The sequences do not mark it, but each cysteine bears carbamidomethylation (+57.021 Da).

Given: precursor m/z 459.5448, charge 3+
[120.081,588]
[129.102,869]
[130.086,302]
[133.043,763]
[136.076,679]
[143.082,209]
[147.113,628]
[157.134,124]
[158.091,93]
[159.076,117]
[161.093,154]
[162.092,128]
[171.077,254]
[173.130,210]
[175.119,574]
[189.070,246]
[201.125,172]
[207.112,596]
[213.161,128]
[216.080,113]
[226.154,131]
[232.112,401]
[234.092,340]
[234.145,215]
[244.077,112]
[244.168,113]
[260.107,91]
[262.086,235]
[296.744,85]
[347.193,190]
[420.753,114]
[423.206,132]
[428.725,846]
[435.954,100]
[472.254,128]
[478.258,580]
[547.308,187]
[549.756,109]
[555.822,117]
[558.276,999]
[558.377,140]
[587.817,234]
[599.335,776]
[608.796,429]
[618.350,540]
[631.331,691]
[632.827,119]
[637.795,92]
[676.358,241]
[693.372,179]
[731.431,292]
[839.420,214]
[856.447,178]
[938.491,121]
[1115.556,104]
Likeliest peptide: CTCVYGFTGRR
Confidence: 99%
Precursor mass error: +0.0 ppm
Cleavages seen: 6 of 10
Observed mass: 1375.613 Da
Residues whose order the peaks leave open: G6-R10
Fragment annotation:
120.081	imm. F
133.043	a1
136.076	imm. Y
158.091	y1-NH3
159.076	internal TG
175.119	y1
232.112	internal CV-CO
234.092	a2
244.077	b2-H2O
260.107	internal CV
262.086	b2
347.193	y6^2
428.725	y7^2
478.258	y8^2
549.756	y9-NH3^2
558.276	y9^2
608.796	y10^2
618.350	y5-H2O
676.358	y6-NH3
693.372	y6
839.420	y7-NH3
856.447	y7
938.491	y8-NH3
1115.556	y9

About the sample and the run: Proteins were cut into peptides with trypsin. Spectra from Q Exactive HF.